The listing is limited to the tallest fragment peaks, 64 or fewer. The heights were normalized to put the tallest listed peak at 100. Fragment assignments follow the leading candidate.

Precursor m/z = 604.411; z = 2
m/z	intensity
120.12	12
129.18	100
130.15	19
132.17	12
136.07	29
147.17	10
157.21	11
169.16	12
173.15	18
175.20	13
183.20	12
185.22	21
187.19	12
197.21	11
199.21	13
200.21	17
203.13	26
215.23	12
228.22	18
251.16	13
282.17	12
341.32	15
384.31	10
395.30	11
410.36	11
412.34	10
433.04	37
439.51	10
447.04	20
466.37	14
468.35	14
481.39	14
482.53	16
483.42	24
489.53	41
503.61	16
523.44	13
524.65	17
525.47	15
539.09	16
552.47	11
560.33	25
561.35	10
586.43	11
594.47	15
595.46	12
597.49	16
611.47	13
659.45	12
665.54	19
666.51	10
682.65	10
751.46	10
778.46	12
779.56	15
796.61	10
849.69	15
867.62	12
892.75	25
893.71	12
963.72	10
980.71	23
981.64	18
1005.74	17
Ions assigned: y1 at 132.17 | y2 at 203.13 | y6 at 597.49 | y8 at 796.61 | y9 at 867.62 | y10 at 980.71 | b2 at 228.22 | b3 at 341.32 | b4 at 412.34 | b5 at 483.42 | b6 at 611.47 | b8 at 779.56 | b9 at 892.75 | b10 at 1005.74 | y2-H2O at 185.22 | y10-NH3 at 963.72 | b4-NH3 at 395.30 | b5-NH3 at 466.37 | b6-NH3 at 594.47 | a2 at 200.21 | a4 at 384.31 | b9 isotope at 893.71 | y10 isotope at 981.64
Proposed sequence: KVLAAKPAIIAL
Reliability: confident
Other possibilities: -
PTMs: none | Theoretical neutral mass: 1206.8064 Da | Share of listed intensity explained: 34% | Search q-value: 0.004 | Order taken from the database: K1-V2, P7-A8

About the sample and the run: The digest was prepared with trypsin. Acquisition: HCD on Orbitrap Fusion. Fragments were measured at unit resolution, so match them within 0.5 m/z.